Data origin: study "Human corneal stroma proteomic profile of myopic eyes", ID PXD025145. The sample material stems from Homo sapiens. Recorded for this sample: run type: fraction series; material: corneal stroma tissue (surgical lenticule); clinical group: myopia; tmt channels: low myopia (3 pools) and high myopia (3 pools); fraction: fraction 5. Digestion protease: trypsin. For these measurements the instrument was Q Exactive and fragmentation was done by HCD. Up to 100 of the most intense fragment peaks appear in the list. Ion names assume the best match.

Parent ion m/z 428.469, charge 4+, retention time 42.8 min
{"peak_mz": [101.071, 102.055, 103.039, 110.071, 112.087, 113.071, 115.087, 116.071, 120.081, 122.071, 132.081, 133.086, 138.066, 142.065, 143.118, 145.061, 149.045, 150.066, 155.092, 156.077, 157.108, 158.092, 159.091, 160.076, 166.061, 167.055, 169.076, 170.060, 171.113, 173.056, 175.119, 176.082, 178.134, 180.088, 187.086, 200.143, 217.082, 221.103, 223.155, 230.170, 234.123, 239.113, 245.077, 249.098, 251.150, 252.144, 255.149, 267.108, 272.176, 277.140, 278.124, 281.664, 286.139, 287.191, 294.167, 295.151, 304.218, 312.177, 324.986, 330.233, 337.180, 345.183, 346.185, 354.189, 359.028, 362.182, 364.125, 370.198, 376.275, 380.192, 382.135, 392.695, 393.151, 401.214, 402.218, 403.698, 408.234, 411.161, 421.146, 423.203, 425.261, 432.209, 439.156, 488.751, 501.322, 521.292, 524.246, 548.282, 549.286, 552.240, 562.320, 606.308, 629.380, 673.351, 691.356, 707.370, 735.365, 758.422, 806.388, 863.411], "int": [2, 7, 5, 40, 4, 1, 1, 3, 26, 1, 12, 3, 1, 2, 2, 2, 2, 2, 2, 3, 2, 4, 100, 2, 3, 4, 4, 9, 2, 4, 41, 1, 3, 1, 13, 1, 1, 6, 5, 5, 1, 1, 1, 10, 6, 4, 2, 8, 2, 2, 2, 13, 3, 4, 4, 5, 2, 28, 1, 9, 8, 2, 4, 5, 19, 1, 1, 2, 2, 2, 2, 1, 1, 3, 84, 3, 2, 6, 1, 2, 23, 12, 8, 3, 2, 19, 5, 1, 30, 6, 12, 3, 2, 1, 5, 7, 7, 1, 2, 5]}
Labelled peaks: 175.12 = y1, 312.18 = y2, 425.26 = y3, 562.32 = y4, 281.66 = y4^2, 691.36 = y5, 346.19 = y5^2, 806.39 = y6, 403.70 = y6^2, 863.41 = y7, 432.21 = y7^2, 488.75 = y8^2, 287.19 = b1, 402.22 = b2, 549.29 = b3, 735.37 = b4, 157.11 = y1-18, 158.09 = y1-17, 294.17 = y2-18, 295.15 = y2-17, 408.23 = y3-17, 673.35 = y5-18, 337.18 = y5-18^2, 423.20 = y7-18^2, 521.29 = a3, 707.37 = a4, 143.12 = int(LG-28), 145.06 = int(GN[+0.9840]-28), 171.11 = int(LG), 173.06 = int(GN[+0.9840]), 217.08 = int(N[+0.9840]E-28), 223.16 = int(HI-28), 239.11 = int(EH-28), 245.08 = int(N[+0.9840]E), 249.10 = int(EH-18), 251.15 = int(HI), 267.11 = int(EH), 286.14 = int(LGN[+0.9840]), 362.18 = int(EHI-18), 364.13 = int(N[+0.9840]EH-18), 380.19 = int(EHI), 382.14 = int(N[+0.9840]EH), 439.16 = int(GN[+0.9840]EH), 102.06 = E immonium, 110.07 = H immonium, 112.09 = R-17 immonium, 120.08 = F immonium, 159.09 = W immonium, 230.17 = cleaved tag
Possible peptides:
1) [+229.1629]-GDFWLGN[+0.9840]EHIHR (confidence 0.99)
Mods: a TMT 6/10/11-plex tag on the N-terminus and deamidation on N7; Chemical formula: C75[13C]4H112N21[15N]O21; Calculated mass: 1709.8477 Da; Organism: Homo sapiens; Residues whose order the peaks leave open: none